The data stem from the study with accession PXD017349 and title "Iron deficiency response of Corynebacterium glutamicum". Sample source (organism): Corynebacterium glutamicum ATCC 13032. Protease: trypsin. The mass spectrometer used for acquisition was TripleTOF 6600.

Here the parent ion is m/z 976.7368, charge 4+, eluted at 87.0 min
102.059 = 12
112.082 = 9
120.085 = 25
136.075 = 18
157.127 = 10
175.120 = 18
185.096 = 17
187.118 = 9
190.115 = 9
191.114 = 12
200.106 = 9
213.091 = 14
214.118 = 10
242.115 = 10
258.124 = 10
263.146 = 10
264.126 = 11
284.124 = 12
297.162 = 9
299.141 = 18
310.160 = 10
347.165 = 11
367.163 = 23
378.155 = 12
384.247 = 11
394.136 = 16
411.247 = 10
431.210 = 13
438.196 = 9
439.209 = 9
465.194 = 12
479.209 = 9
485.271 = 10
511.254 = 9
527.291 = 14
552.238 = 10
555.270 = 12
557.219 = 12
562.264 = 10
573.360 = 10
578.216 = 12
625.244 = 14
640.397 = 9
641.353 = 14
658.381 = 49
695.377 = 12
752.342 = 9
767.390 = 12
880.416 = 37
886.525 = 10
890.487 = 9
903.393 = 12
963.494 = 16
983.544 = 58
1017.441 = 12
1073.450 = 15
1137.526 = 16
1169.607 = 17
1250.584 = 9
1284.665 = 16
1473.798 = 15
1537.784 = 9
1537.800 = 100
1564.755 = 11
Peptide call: FAQYYDDIIALNPDATVVELDPRDGEPLDQELIR - 60%
Neutral mass: 3902.918 Da
Annotation:
* 1537.800 = y13
* 983.544 = y8
* 658.381 = y5
* 136.075 = immonium Y
* 175.120 = y1
* 1169.607 = y10
* 1284.665 = y11
* 963.494 = y26(3+)
* 641.353 = y5-NH3
* 191.114 = a2
* 284.124 = internal PDA
* 347.165 = b3